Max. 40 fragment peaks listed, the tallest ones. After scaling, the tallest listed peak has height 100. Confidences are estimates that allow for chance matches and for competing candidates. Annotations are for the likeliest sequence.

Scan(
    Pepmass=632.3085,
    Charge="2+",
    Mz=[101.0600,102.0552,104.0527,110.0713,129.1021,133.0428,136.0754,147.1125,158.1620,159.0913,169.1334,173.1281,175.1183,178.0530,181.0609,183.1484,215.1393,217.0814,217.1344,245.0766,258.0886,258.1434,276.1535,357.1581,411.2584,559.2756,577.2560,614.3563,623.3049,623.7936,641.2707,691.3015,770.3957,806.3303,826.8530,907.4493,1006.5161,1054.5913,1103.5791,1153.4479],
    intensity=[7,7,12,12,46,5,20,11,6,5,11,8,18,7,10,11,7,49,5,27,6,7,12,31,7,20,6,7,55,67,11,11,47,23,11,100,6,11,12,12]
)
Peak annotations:
| m/z | ion |
|---|---|
| 110.0713 | H immonium |
| 133.0428 | a1 |
| 136.0754 | Y immonium |
| 159.0913 | W immonium |
| 175.1183 | y1 |
| 258.0886 | b2 |
| 357.1581 | b3 |
| 623.3049 | precursor-18^2 |
| 623.7936 | precursor-17^2 |
| 770.3957 | y5 |
| 907.4493 | y6 |
| 1006.5161 | y7 |
| 1103.5791 | y8 |
Peptide: C(cam)PVHFYWVR
Conf.: confident
Mods: carbamidomethylation on C1; Formula: C61H82N16O12S; Calculated mass: 1262.6019 Da; Precursor error: +0.4 ppm; Share of listed intensity explained: 52%; Cleavages seen: 5 of 8; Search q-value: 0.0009; From protein: Large ribosomal subunit protein mL65 (MRPS30, Q9NP92); Position in protein: 204-212; Organism: Homo sapiens; Residues the ladder does not order: F5-V8

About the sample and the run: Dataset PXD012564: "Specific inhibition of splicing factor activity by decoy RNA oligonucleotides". The biological source of the sample is Homo sapiens. Conditions of this sample: strain: HEK293; material: nuclear extract; extract: biotinylated RNA oligonucleotide pull-down. Digested with trypsin. These spectra were measured on Q Exactive. Fragments with a clear isotope pattern were recalculated as singly charged ions.